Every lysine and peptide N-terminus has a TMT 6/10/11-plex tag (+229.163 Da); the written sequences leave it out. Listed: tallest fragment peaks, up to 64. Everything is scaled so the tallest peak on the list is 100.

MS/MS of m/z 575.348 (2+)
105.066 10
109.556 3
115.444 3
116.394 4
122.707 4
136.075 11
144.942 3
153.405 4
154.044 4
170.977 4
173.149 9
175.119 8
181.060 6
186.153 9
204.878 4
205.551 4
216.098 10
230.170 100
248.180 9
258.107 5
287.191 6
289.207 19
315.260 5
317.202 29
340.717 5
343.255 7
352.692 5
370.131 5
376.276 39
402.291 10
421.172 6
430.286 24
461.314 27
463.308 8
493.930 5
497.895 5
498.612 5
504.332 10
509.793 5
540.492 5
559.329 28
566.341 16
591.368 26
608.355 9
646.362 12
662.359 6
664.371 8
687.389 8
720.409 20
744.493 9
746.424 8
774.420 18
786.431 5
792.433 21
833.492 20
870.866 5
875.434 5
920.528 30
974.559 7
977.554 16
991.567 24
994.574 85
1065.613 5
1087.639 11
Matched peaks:
y1 376.276
y3 504.332
y4 591.368
y5 720.409
y6 833.492
b1 317.202
b2 430.286
b3 559.329
b4 646.362
b6 774.420
a1 289.207
a2 402.291
a6 746.424
precursor-H2O 2+ 566.341
internal SAG 216.098
tag ion 230.170
Putative IDs: {"SLESAGK": "95%"}
Modified residues: only the fixed ones
Calculated monoisotopic mass: 1148.6807 Da
From protein: La ribonucleoprotein 4B (LARP4B, A0A8C0PTU4)
Protein positions: 631-637
Organism: Canis lupus
Neutral mass: 1148.681 Da
Residues whose order the peaks leave open: A5-G6

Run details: Derived from Canis lupus familiaris. Conditions of this sample: strain: MDCK-II. Proteins were subjected to digestion with trypsin. MS instrument: Orbitrap Fusion Lumos.